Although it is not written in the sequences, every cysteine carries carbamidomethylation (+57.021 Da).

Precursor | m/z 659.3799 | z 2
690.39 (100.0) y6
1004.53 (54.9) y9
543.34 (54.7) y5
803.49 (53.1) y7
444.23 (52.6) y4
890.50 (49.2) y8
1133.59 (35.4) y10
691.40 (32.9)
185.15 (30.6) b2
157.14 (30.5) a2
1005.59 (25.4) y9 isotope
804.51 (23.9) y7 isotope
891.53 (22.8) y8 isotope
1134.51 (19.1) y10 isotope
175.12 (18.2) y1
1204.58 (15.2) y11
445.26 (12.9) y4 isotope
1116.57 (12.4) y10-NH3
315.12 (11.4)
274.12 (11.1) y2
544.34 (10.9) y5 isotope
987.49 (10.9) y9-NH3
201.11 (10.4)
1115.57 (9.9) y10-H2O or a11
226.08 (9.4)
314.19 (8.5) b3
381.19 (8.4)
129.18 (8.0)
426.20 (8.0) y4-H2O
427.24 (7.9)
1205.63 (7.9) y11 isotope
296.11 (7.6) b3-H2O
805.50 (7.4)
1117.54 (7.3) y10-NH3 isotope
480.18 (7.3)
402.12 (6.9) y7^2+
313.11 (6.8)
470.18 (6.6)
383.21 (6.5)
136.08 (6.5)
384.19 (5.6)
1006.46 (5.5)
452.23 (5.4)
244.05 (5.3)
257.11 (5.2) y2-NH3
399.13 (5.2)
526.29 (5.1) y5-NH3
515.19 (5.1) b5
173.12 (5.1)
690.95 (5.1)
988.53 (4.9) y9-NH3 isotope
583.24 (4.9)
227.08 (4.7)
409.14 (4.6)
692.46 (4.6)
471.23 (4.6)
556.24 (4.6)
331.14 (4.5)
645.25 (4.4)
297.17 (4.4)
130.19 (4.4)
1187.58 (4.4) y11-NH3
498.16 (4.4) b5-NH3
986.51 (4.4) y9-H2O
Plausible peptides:
1) LAENSLFVGIVR - very strong
Modifications: none; Molecular formula: C60H100N16O17; Monoisotopic mass: 1316.7452 Da; Share of listed intensity explained: 78%; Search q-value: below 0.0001; Source protein: FIST C-domain domain-containing protein (Tery_3390, Q10Z33); Precursor neutral mass: 1316.745 Da

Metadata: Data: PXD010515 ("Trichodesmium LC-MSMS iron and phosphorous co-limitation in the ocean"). The sample originates from Trichodesmium erythraeum IMS101. Recorded for this sample: strain: IMS101. Proteins were proteolysed with trypsin. Instrument | Orbitrap Fusion. Fragment m/z values are accurate only to about 0.5.